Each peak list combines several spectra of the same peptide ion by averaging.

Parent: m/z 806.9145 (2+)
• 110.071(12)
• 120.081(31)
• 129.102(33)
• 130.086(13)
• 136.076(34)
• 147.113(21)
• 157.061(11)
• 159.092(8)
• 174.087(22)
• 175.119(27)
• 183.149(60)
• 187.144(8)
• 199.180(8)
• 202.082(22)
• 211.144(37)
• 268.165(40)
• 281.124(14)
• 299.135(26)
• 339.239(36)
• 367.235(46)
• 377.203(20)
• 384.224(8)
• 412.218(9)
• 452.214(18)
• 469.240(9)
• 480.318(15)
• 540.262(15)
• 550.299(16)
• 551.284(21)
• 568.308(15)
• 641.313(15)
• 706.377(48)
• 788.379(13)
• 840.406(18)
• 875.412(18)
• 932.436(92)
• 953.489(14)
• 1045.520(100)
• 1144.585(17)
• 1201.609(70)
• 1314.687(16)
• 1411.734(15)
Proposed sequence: NSPLGVIGSFTYTEK (99%)
PTMs: none
Chemical formula: C73H113N17O24
Monoisotopic mass: 1611.8144 Da
Matched intensity: 87%
Order not shown by the fragments: N1-S2, T13-E14
Ions assigned: y1 = 147.113, y3 = 377.203, y4 = 540.262, y5 = 641.313, y6 = 788.379, y7 = 875.412, y8 = 932.436, y9 = 1045.520, y10 = 1144.585, y11 = 1201.609, y12 = 1314.687, y13 = 1411.734, y13²⁺ = 706.377, b2 = 202.082, b3 = 299.135, b4 = 412.218, b5 = 469.240, b6 = 568.308, y1-H2O = 129.102, y1-NH3 = 130.086, b3-H2O = 281.124, b5-NH3 = 452.214, b6-H2O = 550.299, b6-NH3 = 551.284, a2 = 174.087, a4 = 384.224, internal PL-CO = 183.149, internal PL = 211.144, internal PLG = 268.165, internal PLGV = 367.235, internal PLGVI = 480.318, imm. F = 120.081, imm. Y = 136.076

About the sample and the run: The sample was taken from Escherichia coli. Fragmentation mode: HCD.